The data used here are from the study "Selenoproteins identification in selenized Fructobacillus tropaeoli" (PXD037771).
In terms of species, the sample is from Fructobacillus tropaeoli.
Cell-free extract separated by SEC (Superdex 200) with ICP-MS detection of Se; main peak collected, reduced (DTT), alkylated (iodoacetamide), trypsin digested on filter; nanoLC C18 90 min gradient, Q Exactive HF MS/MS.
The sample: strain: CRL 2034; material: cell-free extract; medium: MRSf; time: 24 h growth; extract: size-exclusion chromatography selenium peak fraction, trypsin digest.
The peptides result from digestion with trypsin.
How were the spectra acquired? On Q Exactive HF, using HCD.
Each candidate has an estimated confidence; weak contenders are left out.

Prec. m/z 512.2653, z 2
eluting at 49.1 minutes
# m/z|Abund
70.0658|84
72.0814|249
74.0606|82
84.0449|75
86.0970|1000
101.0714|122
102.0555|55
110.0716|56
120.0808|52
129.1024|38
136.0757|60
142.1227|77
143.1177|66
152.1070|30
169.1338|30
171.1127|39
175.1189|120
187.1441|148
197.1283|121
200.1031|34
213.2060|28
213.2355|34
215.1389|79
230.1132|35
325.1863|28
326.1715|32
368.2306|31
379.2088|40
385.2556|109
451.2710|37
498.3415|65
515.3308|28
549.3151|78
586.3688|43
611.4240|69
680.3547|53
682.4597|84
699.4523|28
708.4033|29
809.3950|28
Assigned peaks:
175.1189,y1+ +R
379.2088,y3+ +GF
549.3151,y5+ +GL
680.3547,y6+ +M
809.3950,y7+ +E
215.1389,b2+ +LT
197.1283,b2-H2O+
326.1715,b3-H2O+
187.1441,a2+
143.1177,int. GL-CO
171.1127,int. GL
74.0606,immonium T
84.0449,immonium E-H2O
86.0970,immonium L/I
102.0555,immonium E
120.0808,immonium F
First choice: LTEMGLGFR
Confidence: fairly high
Mods: none
Molecular formula: C45H74N12O13S
Theoretical neutral mass: 1022.5219 Da
Bond coverage: 5 of 8
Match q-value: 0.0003
Another precursor seems to contribute: LTQAILPIR/2 at m/z 512.83, with y3+ 385.2556, y4+ 498.3415, y5+ 611.4240, y6+ 682.4597